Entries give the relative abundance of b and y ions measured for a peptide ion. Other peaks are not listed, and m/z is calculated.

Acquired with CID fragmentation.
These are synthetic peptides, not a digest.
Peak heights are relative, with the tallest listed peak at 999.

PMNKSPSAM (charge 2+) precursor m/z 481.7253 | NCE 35
150.058/87 [y1]
221.095/101 [y2]
229.101/188 [b2]
308.127/14 [y3]
343.143/130 [b3]
367.679/159 [y7(2+)]
371.681/43 [b7(2+)]
405.180/232 [y4]
407.200/362 [b8(2+)]
433.199/29 [y8(2+)]
471.238/145 [b4]
492.212/101 [y5]
558.270/130 [b5]
620.307/116 [y6]
655.323/29 [b6]
734.350/999 [y7]
742.355/101 [b7]
813.392/203 [b8]
865.391/188 [y8]

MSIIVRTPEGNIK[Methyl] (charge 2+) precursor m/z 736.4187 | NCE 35
219.080/20 [b2]
274.213/70 [y2]
332.164/110 [b3]
336.190/10 [y6(2+)]
388.255/40 [y3]
445.248/729 [b4]
449.763/20 [b8(2+)]
464.764/50 [y8(2+)]
514.298/110 [y9(2+)]
542.795/30 [b10(2+)]
544.316/20 [b5]
570.840/160 [y10(2+)]
574.320/40 [y5]
599.816/70 [b11(2+)]
627.382/180 [y11(2+)]
656.358/70 [b12(2+)]
671.372/589 [y6]
700.417/260 [b6]
772.420/310 [y7]
801.465/150 [b7]
898.518/20 [b8]
928.521/150 [y8]
1027.560/999 [b9]
1084.582/60 [b10]
1140.674/120 [y10]
1198.625/360 [b11]
1253.758/40 [y11]
1311.709/320 [b12]
1340.790/20 [y12]

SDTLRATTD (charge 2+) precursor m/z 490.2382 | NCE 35
203.066/118 [b2]
235.092/426 [y2]
304.114/88 [b3]
322.672/15 [b6(2+)]
336.140/59 [y3]
373.196/44 [b7(2+)]
389.209/220 [y7(2+)]
407.177/118 [y4]
417.198/88 [b4]
423.719/999 [b8(2+)]
446.722/59 [y8(2+)]
563.278/309 [y5]
573.299/235 [b5]
644.336/162 [b6]
676.362/176 [y6]
745.384/720 [b7]
777.410/426 [y7]
846.432/279 [b8]

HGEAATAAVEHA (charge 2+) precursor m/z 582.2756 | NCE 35
195.088/120 [b2]
227.114/230 [y2]
319.648/10 [b7(2+)]
324.130/110 [b3]
355.167/60 [b8(2+)]
356.156/120 [y3]
385.196/10 [y8(2+)]
395.167/100 [b4]
404.701/60 [b9(2+)]
420.714/20 [y9(2+)]
455.225/100 [y4]
466.204/170 [b5]
469.222/40 [b10(2+)]
485.235/20 [y10(2+)]
513.746/20 [y11(2+)]
526.262/110 [y5]
537.752/999 [b11(2+)]
567.252/120 [b6]
597.299/90 [y6]
638.289/100 [b7]
698.347/160 [y7]
709.326/170 [b8]
769.384/170 [y8]
808.395/310 [b9]
840.421/330 [y9]
937.437/739 [b10]
969.464/300 [y10]
1026.485/350 [y11]

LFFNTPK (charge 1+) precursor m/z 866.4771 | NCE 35
244.166/50 [y2]
261.160/140 [b2]
345.213/380 [y3]
408.228/100 [b3]
459.256/400 [y4]
522.271/190 [b4]
606.325/999 [y5]
623.319/969 [b5]
720.372/210 [b6]
753.393/170 [y6]

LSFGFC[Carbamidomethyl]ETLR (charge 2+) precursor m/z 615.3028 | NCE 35
201.123/20 [b2]
288.203/30 [y2]
389.251/50 [y3]
405.213/20 [b4]
413.200/40 [y6(2+)]
515.245/999 [y8(2+)]
518.293/70 [y4]
552.282/50 [b5]
558.761/130 [y9(2+)]
678.324/270 [y5]
712.312/20 [b6]
825.392/150 [y6]
841.355/20 [b7]
882.414/330 [y7]
942.403/10 [b8]
1029.482/160 [y8]
1055.487/20 [b9]
1116.514/30 [y9]

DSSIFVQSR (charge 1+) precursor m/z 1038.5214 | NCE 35
550.251/10 [b5]
636.346/20 [y5]
649.319/10 [b6]
749.430/20 [y6]
836.462/30 [y7]
923.495/999 [y8]

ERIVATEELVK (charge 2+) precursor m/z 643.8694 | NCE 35
246.181/135 [y2]
285.174/22 [b5(2+)]
286.151/101 [b2]
359.265/135 [y3]
359.703/45 [y6(2+)]
395.221/45 [y7(2+)]
399.235/90 [b3]
400.219/67 [b7(2+)]
444.755/22 [y8(2+)]
464.740/123 [b8(2+)]
488.308/213 [y4]
498.303/213 [b4]
501.298/34 [y9(2+)]
521.282/135 [b9(2+)]
569.341/123 [b5]
570.817/135 [b10(2+)]
579.348/977 [y10(2+)]
617.350/146 [y5]
670.388/112 [b6]
718.398/123 [y6]
789.435/146 [y7]
799.431/471 [b7]
888.504/123 [y8]
928.473/898 [b8]
1001.588/168 [y9]
1041.557/999 [b9]
1140.626/932 [b10]
1157.689/56 [y10]

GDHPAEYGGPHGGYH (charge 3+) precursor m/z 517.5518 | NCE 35
156.077/80 [y1]
285.625/20 [y5(2+)]
310.115/250 [b3]
334.151/40 [y6(2+)]
362.662/50 [y7(2+)]
376.162/20 [y3]
391.172/50 [y8(2+)]
407.167/10 [b4]
433.183/110 [y4]
472.704/170 [y9(2+)]
478.204/10 [b5]
491.207/410 [b10(2+)]
537.225/50 [y10(2+)]
559.736/20 [b11(2+)]
570.242/30 [y5]
572.744/120 [y11(2+)]
607.247/70 [b6]
616.758/30 [b13(2+)]
621.270/999 [y12(2+)]
667.295/50 [y6]
689.800/180 [y13(2+)]
698.289/250 [b14(2+)]
724.316/40 [y7]
781.338/90 [y8]
827.332/10 [b8]
884.353/20 [b9]
944.401/60 [y9]
1073.443/30 [y10]

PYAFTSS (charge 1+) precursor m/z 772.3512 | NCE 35
261.123/285 [b2]
294.130/11 [y3]
332.160/736 [b3]
441.198/132 [y4]
479.229/889 [b4]
512.235/110 [y5]
580.277/999 [b5]
667.309/845 [b6]
675.298/55 [y6]

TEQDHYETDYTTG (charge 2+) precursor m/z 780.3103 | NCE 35
278.135/77 [y3]
441.198/61 [y4]
556.225/31 [y5]
560.215/15 [b9(2+)]
611.242/61 [b5]
641.747/154 [b10(2+)]
657.273/138 [y6]
665.265/108 [y11(2+)]
692.270/999 [b11(2+)]
729.786/15 [y12(2+)]
742.794/676 [b12(2+)]
903.348/230 [b7]
949.379/31 [y8]
1004.396/154 [b8]
1119.422/307 [b9]
1282.486/538 [b10]
1329.523/31 [y11]
1383.534/292 [b11]

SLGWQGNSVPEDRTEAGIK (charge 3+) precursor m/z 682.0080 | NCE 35
201.123/10 [b2]
258.145/10 [b3]
388.255/20 [y4]
444.224/60 [b4]
445.241/20 [y8(2+)]
558.288/300 [y10(2+)]
572.283/40 [b5]
607.822/60 [y11(2+)]
629.304/10 [b6]
651.338/70 [y12(2+)]
708.360/70 [y13(2+)]
736.871/420 [y14(2+)]
774.447/10 [y7]
800.900/609 [y15(2+)]
830.379/10 [b8]
893.940/140 [y16(2+)]
922.450/999 [y17(2+)]
929.448/30 [b9]
949.456/20 [b18(2+)]

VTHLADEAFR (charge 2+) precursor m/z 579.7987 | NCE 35
175.119/10 [y1]
201.123/10 [b2]
319.169/10 [b6(2+)]
322.187/30 [y2]
338.182/120 [b3]
354.669/10 [y6(2+)]
393.224/30 [y3]
451.266/150 [b4]
479.741/999 [y8(2+)]
492.743/50 [b9(2+)]
522.303/170 [b5]
530.265/270 [y9(2+)]
637.330/160 [b6]
708.331/420 [y6]
766.373/30 [b7]
821.415/250 [y7]
837.410/20 [b8]
958.474/60 [y8]
984.479/30 [b9]